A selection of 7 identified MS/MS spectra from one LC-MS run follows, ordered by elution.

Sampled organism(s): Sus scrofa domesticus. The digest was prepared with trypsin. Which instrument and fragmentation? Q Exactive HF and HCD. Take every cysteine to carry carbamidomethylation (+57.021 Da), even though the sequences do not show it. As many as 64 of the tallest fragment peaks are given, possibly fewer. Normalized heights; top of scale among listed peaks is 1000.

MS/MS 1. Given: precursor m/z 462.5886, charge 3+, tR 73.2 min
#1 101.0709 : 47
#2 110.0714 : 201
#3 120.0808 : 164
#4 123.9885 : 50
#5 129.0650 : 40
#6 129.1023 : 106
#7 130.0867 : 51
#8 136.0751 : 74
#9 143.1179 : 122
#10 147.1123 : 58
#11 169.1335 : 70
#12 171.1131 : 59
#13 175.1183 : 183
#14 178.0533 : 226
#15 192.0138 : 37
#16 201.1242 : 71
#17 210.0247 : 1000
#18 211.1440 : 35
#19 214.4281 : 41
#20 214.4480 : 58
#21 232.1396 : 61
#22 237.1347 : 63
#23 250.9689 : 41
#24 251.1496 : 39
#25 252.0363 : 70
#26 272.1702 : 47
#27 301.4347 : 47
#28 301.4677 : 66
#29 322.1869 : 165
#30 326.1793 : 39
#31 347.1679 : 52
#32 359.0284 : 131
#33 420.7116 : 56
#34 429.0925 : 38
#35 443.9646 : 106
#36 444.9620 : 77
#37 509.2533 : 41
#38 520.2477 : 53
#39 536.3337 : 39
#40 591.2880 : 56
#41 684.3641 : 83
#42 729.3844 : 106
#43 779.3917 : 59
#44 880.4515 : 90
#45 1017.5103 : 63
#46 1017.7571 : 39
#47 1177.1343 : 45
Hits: {"VAVVHTLQTDFR": 0.99}
Ion assignments:
#1 101.0709 : 47 (Imm-Q)
#2 110.0714 : 201 (Imm-H)
#3 120.0808 : 164 (Imm-F)
#4 123.9885 : 50 (unknown)
#5 129.0650 : 40 (unknown)
#6 129.1023 : 106 (unknown)
#7 130.0867 : 51 (unknown)
#8 136.0751 : 74 (unknown)
#9 143.1179 : 122 (a2)
#10 147.1123 : 58 (unknown)
#11 169.1335 : 70 (unknown)
#12 171.1131 : 59 (b2)
#13 175.1183 : 183 (y1)
#14 178.0533 : 226 (unknown)
#15 192.0138 : 37 (unknown)
#16 201.1242 : 71 (unknown)
#17 210.0247 : 1000 (unknown)
#18 211.1440 : 35 (unknown)
#19 214.4281 : 41 (unknown)
#20 214.4480 : 58 (unknown)
#21 232.1396 : 61 (unknown)
#22 237.1347 : 63 (unknown)
#23 250.9689 : 41 (unknown)
#24 251.1496 : 39 (unknown)
#25 252.0363 : 70 (unknown)
#26 272.1702 : 47 (unknown)
#27 301.4347 : 47 (unknown)
#28 301.4677 : 66 (unknown)
#29 322.1869 : 165 (y2)
#30 326.1793 : 39 (unknown)
#31 347.1679 : 52 (unknown)
#32 359.0284 : 131 (unknown)
#33 420.7116 : 56 (unknown)
#34 429.0925 : 38 (unknown)
#35 443.9646 : 106 (unknown)
#36 444.9620 : 77 (unknown)
#37 509.2533 : 41 (y8++)
#38 520.2477 : 53 (y4-H2O)
#39 536.3337 : 39 (unknown)
#40 591.2880 : 56 (unknown)
#41 684.3641 : 83 (unknown)
#42 729.3844 : 106 (unknown)
#43 779.3917 : 59 (unknown)
#44 880.4515 : 90 (y7)
#45 1017.5103 : 63 (y8)
#46 1017.7571 : 39 (unknown)
#47 1177.1343 : 45 (unknown)

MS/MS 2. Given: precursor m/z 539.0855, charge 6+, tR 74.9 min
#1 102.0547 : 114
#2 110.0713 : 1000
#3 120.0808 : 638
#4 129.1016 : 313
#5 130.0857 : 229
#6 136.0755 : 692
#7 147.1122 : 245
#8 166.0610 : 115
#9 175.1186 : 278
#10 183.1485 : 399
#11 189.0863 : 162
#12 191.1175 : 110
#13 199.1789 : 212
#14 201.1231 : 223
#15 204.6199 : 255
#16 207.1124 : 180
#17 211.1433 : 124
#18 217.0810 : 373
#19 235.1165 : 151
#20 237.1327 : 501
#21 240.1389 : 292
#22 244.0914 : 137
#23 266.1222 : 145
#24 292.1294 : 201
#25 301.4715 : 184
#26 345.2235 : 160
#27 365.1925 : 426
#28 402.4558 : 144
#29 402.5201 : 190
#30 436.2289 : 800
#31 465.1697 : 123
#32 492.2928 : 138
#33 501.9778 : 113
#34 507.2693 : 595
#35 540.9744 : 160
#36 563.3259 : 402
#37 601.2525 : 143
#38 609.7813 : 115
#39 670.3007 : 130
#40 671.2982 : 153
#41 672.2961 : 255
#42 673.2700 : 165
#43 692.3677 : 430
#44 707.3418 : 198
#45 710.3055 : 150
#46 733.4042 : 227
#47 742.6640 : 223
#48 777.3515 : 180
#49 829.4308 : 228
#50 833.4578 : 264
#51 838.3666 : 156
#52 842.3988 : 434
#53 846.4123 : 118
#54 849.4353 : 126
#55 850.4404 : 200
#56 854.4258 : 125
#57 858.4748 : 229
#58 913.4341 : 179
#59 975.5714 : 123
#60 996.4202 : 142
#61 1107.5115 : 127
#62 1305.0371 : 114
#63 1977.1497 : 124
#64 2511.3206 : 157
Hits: {"VHQAAPLSEAPHDDAHGNFQYDHEAFLGR": 0.99}
Ion assignments:
#1 102.0547 : 114 (Imm-E)
#2 110.0713 : 1000 (Imm-H)
#3 120.0808 : 638 (Imm-F)
#4 129.1016 : 313 (unknown)
#5 130.0857 : 229 (unknown)
#6 136.0755 : 692 (Imm-Y)
#7 147.1122 : 245 (unknown)
#8 166.0610 : 115 (unknown)
#9 175.1186 : 278 (y1)
#10 183.1485 : 399 (internal-PL-CO)
#11 189.0863 : 162 (internal-SE-CO)
#12 191.1175 : 110 (unknown)
#13 199.1789 : 212 (unknown)
#14 201.1231 : 223 (internal-LS)
#15 204.6199 : 255 (unknown)
#16 207.1124 : 180 (unknown)
#17 211.1433 : 124 (internal-PL)
#18 217.0810 : 373 (internal-SE)
#19 235.1165 : 151 (internal-PH)
#20 237.1327 : 501 (b2)
#21 240.1389 : 292 (unknown)
#22 244.0914 : 137 (unknown)
#23 266.1222 : 145 (internal-HQ)
#24 292.1294 : 201 (internal-QY)
#25 301.4715 : 184 (unknown)
#26 345.2235 : 160 (y3)
#27 365.1925 : 426 (b3)
#28 402.4558 : 144 (unknown)
#29 402.5201 : 190 (unknown)
#30 436.2289 : 800 (b4)
#31 465.1697 : 123 (internal-PHDD)
#32 492.2928 : 138 (y4)
#33 501.9778 : 113 (unknown)
#34 507.2693 : 595 (b5)
#35 540.9744 : 160 (unknown)
#36 563.3259 : 402 (y5)
#37 601.2525 : 143 (unknown)
#38 609.7813 : 115 (y10-NH3++)
#39 670.3007 : 130 (unknown)
#40 671.2982 : 153 (unknown)
#41 672.2961 : 255 (unknown)
#42 673.2700 : 165 (internal-PHDDAH)
#43 692.3677 : 430 (y6)
#44 707.3418 : 198 (unknown)
#45 710.3055 : 150 (y18+++)
#46 733.4042 : 227 (unknown)
#47 742.6640 : 223 (y19+++)
#48 777.3515 : 180 (y13++)
#49 829.4308 : 228 (y7)
#50 833.4578 : 264 (unknown)
#51 838.3666 : 156 (y22+++)
#52 842.3988 : 434 (unknown)
#53 846.4123 : 118 (unknown)
#54 849.4353 : 126 (unknown)
#55 850.4404 : 200 (unknown)
#56 854.4258 : 125 (unknown)
#57 858.4748 : 229 (unknown)
#58 913.4341 : 179 (unknown)
#59 975.5714 : 123 (unknown)
#60 996.4202 : 142 (y17++)
#61 1107.5115 : 127 (y9)
#62 1305.0371 : 114 (unknown)
#63 1977.1497 : 124 (unknown)
#64 2511.3206 : 157 (unknown)

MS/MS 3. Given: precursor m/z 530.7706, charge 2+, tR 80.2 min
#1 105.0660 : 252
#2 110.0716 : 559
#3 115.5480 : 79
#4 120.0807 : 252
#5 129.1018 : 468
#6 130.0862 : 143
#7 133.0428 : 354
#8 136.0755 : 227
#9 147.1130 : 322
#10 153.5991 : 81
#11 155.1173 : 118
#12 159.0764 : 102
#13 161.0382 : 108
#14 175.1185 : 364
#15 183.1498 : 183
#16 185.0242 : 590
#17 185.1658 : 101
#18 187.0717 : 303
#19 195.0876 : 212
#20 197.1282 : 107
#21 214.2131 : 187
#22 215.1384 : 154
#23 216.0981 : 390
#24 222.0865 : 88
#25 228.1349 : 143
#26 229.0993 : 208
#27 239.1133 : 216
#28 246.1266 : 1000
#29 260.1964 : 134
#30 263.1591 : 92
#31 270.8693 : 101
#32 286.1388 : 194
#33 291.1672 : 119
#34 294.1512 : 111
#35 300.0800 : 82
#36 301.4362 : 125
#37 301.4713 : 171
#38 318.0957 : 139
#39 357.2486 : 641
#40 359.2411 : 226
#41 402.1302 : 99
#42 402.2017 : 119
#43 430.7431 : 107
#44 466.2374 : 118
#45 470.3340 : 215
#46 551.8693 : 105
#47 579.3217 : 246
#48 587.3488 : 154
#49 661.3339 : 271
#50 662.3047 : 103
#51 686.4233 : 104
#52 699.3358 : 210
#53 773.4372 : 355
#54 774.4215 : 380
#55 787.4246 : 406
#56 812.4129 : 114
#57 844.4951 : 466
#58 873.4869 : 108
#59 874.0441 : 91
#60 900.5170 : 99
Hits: {"CLDSDLPLK": 0.99}
Ion assignments:
#1 105.0660 : 252 (unknown)
#2 110.0716 : 559 (unknown)
#3 115.5480 : 79 (unknown)
#4 120.0807 : 252 (unknown)
#5 129.1018 : 468 (y1-H2O)
#6 130.0862 : 143 (y1-NH3)
#7 133.0428 : 354 (a1)
#8 136.0755 : 227 (unknown)
#9 147.1130 : 322 (y1)
#10 153.5991 : 81 (unknown)
#11 155.1173 : 118 (unknown)
#12 159.0764 : 102 (unknown)
#13 161.0382 : 108 (unknown)
#14 175.1185 : 364 (unknown)
#15 183.1498 : 183 (unknown)
#16 185.0242 : 590 (unknown)
#17 185.1658 : 101 (unknown)
#18 187.0717 : 303 (unknown)
#19 195.0876 : 212 (unknown)
#20 197.1282 : 107 (unknown)
#21 214.2131 : 187 (unknown)
#22 215.1384 : 154 (unknown)
#23 216.0981 : 390 (unknown)
#24 222.0865 : 88 (unknown)
#25 228.1349 : 143 (unknown)
#26 229.0993 : 208 (unknown)
#27 239.1133 : 216 (unknown)
#28 246.1266 : 1000 (a2)
#29 260.1964 : 134 (y2)
#30 263.1591 : 92 (unknown)
#31 270.8693 : 101 (unknown)
#32 286.1388 : 194 (unknown)
#33 291.1672 : 119 (unknown)
#34 294.1512 : 111 (unknown)
#35 300.0800 : 82 (unknown)
#36 301.4362 : 125 (unknown)
#37 301.4713 : 171 (unknown)
#38 318.0957 : 139 (internal-DSD)
#39 357.2486 : 641 (y3)
#40 359.2411 : 226 (unknown)
#41 402.1302 : 99 (unknown)
#42 402.2017 : 119 (unknown)
#43 430.7431 : 107 (unknown)
#44 466.2374 : 118 (unknown)
#45 470.3340 : 215 (y4)
#46 551.8693 : 105 (unknown)
#47 579.3217 : 246 (unknown)
#48 587.3488 : 154 (unknown)
#49 661.3339 : 271 (unknown)
#50 662.3047 : 103 (unknown)
#51 686.4233 : 104 (unknown)
#52 699.3358 : 210 (unknown)
#53 773.4372 : 355 (unknown)
#54 774.4215 : 380 (unknown)
#55 787.4246 : 406 (y7)
#56 812.4129 : 114 (unknown)
#57 844.4951 : 466 (unknown)
#58 873.4869 : 108 (unknown)
#59 874.0441 : 91 (unknown)
#60 900.5170 : 99 (y8)
Looks chimeric with: SQASVLDAIR, charge 2, m/z 530.29; its peaks: y1 175.1185, b2 216.0981, y3 359.2411, y5 587.3488, y6 686.4233, y8 844.4951

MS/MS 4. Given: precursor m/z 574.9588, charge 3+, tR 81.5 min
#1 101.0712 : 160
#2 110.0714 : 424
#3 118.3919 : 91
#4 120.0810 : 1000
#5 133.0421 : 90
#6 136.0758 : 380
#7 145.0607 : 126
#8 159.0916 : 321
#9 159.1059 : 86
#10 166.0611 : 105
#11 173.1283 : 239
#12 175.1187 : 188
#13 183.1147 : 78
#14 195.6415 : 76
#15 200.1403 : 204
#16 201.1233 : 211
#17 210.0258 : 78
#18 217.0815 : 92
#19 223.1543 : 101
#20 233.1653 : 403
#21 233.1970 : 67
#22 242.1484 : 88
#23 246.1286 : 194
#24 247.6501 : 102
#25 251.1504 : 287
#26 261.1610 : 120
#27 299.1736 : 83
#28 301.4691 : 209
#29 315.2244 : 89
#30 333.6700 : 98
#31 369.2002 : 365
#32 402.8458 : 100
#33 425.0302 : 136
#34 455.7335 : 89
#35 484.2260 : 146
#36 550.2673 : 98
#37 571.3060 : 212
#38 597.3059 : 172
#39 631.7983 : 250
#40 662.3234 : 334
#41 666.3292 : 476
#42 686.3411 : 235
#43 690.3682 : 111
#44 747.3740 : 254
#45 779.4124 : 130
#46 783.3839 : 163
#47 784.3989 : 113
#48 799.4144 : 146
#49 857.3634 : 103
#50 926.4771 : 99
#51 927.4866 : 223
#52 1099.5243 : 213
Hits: {"FLSLYGDQIDMHRK": 0.99}
Ion assignments:
#1 101.0712 : 160 (Imm-Q)
#2 110.0714 : 424 (Imm-H)
#3 118.3919 : 91 (unknown)
#4 120.0810 : 1000 (Imm-F)
#5 133.0421 : 90 (unknown)
#6 136.0758 : 380 (Imm-Y)
#7 145.0607 : 126 (unknown)
#8 159.0916 : 321 (unknown)
#9 159.1059 : 86 (unknown)
#10 166.0611 : 105 (unknown)
#11 173.1283 : 239 (unknown)
#12 175.1187 : 188 (unknown)
#13 183.1147 : 78 (unknown)
#14 195.6415 : 76 (unknown)
#15 200.1403 : 204 (unknown)
#16 201.1233 : 211 (unknown)
#17 210.0258 : 78 (unknown)
#18 217.0815 : 92 (unknown)
#19 223.1543 : 101 (unknown)
#20 233.1653 : 403 (a2)
#21 233.1970 : 67 (unknown)
#22 242.1484 : 88 (unknown)
#23 246.1286 : 194 (unknown)
#24 247.6501 : 102 (unknown)
#25 251.1504 : 287 (unknown)
#26 261.1610 : 120 (b2)
#27 299.1736 : 83 (unknown)
#28 301.4691 : 209 (unknown)
#29 315.2244 : 89 (unknown)
#30 333.6700 : 98 (unknown)
#31 369.2002 : 365 (unknown)
#32 402.8458 : 100 (unknown)
#33 425.0302 : 136 (unknown)
#34 455.7335 : 89 (y7-NH3++)
#35 484.2260 : 146 (unknown)
#36 550.2673 : 98 (y9++)
#37 571.3060 : 212 (y4)
#38 597.3059 : 172 (unknown)
#39 631.7983 : 250 (y10++)
#40 662.3234 : 334 (unknown)
#41 666.3292 : 476 (unknown)
#42 686.3411 : 235 (y5)
#43 690.3682 : 111 (unknown)
#44 747.3740 : 254 (unknown)
#45 779.4124 : 130 (unknown)
#46 783.3839 : 163 (unknown)
#47 784.3989 : 113 (unknown)
#48 799.4144 : 146 (y6)
#49 857.3634 : 103 (unknown)
#50 926.4771 : 99 (unknown)
#51 927.4866 : 223 (y7)
#52 1099.5243 : 213 (y9)

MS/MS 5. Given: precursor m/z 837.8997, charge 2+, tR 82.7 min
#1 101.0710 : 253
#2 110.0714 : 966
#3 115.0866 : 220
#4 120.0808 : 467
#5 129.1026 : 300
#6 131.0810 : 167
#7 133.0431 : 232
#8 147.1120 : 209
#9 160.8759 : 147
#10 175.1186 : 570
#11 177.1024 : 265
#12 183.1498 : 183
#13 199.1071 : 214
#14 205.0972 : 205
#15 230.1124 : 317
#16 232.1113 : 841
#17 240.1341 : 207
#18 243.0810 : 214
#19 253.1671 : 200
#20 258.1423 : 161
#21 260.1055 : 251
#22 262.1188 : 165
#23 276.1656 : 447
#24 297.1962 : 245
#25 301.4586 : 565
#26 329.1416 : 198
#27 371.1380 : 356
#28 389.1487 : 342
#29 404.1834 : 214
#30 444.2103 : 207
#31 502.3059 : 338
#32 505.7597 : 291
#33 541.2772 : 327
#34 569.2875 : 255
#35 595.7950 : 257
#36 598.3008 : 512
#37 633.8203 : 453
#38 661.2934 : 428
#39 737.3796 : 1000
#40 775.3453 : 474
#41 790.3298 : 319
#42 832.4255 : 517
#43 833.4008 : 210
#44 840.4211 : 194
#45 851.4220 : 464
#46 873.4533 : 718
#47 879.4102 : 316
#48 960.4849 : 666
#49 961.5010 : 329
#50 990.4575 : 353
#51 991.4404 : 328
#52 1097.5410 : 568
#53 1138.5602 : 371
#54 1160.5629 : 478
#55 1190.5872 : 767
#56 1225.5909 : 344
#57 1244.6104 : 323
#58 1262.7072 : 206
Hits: {"GFGTSSSSLNPATSSFK": 0.99}
Ion assignments:
#1 101.0710 : 253 (unknown)
#2 110.0714 : 966 (unknown)
#3 115.0866 : 220 (unknown)
#4 120.0808 : 467 (Imm-F)
#5 129.1026 : 300 (y1-H2O)
#6 131.0810 : 167 (unknown)
#7 133.0431 : 232 (unknown)
#8 147.1120 : 209 (y1)
#9 160.8759 : 147 (unknown)
#10 175.1186 : 570 (unknown)
#11 177.1024 : 265 (a2)
#12 183.1498 : 183 (unknown)
#13 199.1071 : 214 (unknown)
#14 205.0972 : 205 (b2)
#15 230.1124 : 317 (unknown)
#16 232.1113 : 841 (unknown)
#17 240.1341 : 207 (unknown)
#18 243.0810 : 214 (unknown)
#19 253.1671 : 200 (unknown)
#20 258.1423 : 161 (unknown)
#21 260.1055 : 251 (unknown)
#22 262.1188 : 165 (b3)
#23 276.1656 : 447 (unknown)
#24 297.1962 : 245 (unknown)
#25 301.4586 : 565 (unknown)
#26 329.1416 : 198 (unknown)
#27 371.1380 : 356 (unknown)
#28 389.1487 : 342 (unknown)
#29 404.1834 : 214 (unknown)
#30 444.2103 : 207 (unknown)
#31 502.3059 : 338 (unknown)
#32 505.7597 : 291 (unknown)
#33 541.2772 : 327 (unknown)
#34 569.2875 : 255 (y5)
#35 595.7950 : 257 (unknown)
#36 598.3008 : 512 (unknown)
#37 633.8203 : 453 (unknown)
#38 661.2934 : 428 (unknown)
#39 737.3796 : 1000 (y7)
#40 775.3453 : 474 (unknown)
#41 790.3298 : 319 (unknown)
#42 832.4255 : 517 (unknown)
#43 833.4008 : 210 (y8-H2O)
#44 840.4211 : 194 (unknown)
#45 851.4220 : 464 (y8)
#46 873.4533 : 718 (unknown)
#47 879.4102 : 316 (unknown)
#48 960.4849 : 666 (unknown)
#49 961.5010 : 329 (unknown)
#50 990.4575 : 353 (unknown)
#51 991.4404 : 328 (unknown)
#52 1097.5410 : 568 (unknown)
#53 1138.5602 : 371 (y11)
#54 1160.5629 : 478 (unknown)
#55 1190.5872 : 767 (unknown)
#56 1225.5909 : 344 (y12)
#57 1244.6104 : 323 (unknown)
#58 1262.7072 : 206 (unknown)

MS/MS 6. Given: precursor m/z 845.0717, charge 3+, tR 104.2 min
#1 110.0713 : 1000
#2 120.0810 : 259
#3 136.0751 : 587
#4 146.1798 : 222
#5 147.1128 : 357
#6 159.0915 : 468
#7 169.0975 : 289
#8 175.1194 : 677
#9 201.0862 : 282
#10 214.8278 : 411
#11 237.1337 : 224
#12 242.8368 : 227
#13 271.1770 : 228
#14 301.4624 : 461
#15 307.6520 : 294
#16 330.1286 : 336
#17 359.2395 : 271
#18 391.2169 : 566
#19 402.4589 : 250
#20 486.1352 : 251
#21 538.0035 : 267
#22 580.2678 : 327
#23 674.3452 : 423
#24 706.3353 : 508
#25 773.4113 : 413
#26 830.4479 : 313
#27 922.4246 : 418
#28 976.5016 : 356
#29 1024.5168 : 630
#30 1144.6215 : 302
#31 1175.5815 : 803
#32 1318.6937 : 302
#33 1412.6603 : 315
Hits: {"AEEIHENVISPADMSHVAEDALR": 0.90}
Ion assignments:
#1 110.0713 : 1000 (Imm-H)
#2 120.0810 : 259 (unknown)
#3 136.0751 : 587 (unknown)
#4 146.1798 : 222 (unknown)
#5 147.1128 : 357 (unknown)
#6 159.0915 : 468 (unknown)
#7 169.0975 : 289 (unknown)
#8 175.1194 : 677 (y1)
#9 201.0862 : 282 (b2)
#10 214.8278 : 411 (unknown)
#11 237.1337 : 224 (unknown)
#12 242.8368 : 227 (unknown)
#13 271.1770 : 228 (y2-NH3)
#14 301.4624 : 461 (unknown)
#15 307.6520 : 294 (unknown)
#16 330.1286 : 336 (b3)
#17 359.2395 : 271 (y3)
#18 391.2169 : 566 (unknown)
#19 402.4589 : 250 (unknown)
#20 486.1352 : 251 (unknown)
#21 538.0035 : 267 (unknown)
#22 580.2678 : 327 (b5)
#23 674.3452 : 423 (y6)
#24 706.3353 : 508 (y13++)
#25 773.4113 : 413 (y7)
#26 830.4479 : 313 (unknown)
#27 922.4246 : 418 (b8)
#28 976.5016 : 356 (unknown)
#29 1024.5168 : 630 (unknown)
#30 1144.6215 : 302 (unknown)
#31 1175.5815 : 803 (unknown)
#32 1318.6937 : 302 (unknown)
#33 1412.6603 : 315 (unknown)

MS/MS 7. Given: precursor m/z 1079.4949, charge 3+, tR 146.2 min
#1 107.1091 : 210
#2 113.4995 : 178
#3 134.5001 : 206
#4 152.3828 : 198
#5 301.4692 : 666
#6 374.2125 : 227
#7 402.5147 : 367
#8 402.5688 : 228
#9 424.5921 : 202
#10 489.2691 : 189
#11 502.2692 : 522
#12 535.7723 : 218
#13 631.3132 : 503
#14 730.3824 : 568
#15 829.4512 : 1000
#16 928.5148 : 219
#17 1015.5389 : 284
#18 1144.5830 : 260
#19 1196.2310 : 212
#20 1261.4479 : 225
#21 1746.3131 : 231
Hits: {"GSSSAMDSNIDLAIVEDEEEESVVVEQAQR": 0.90}
Ion assignments:
#1 107.1091 : 210 (unknown)
#2 113.4995 : 178 (unknown)
#3 134.5001 : 206 (unknown)
#4 152.3828 : 198 (unknown)
#5 301.4692 : 666 (unknown)
#6 374.2125 : 227 (y3)
#7 402.5147 : 367 (unknown)
#8 402.5688 : 228 (unknown)
#9 424.5921 : 202 (unknown)
#10 489.2691 : 189 (unknown)
#11 502.2692 : 522 (y4)
#12 535.7723 : 218 (unknown)
#13 631.3132 : 503 (y5)
#14 730.3824 : 568 (y6)
#15 829.4512 : 1000 (y7)
#16 928.5148 : 219 (y8)
#17 1015.5389 : 284 (y9)
#18 1144.5830 : 260 (y10)
#19 1196.2310 : 212 (unknown)
#20 1261.4479 : 225 (unknown)
#21 1746.3131 : 231 (unknown)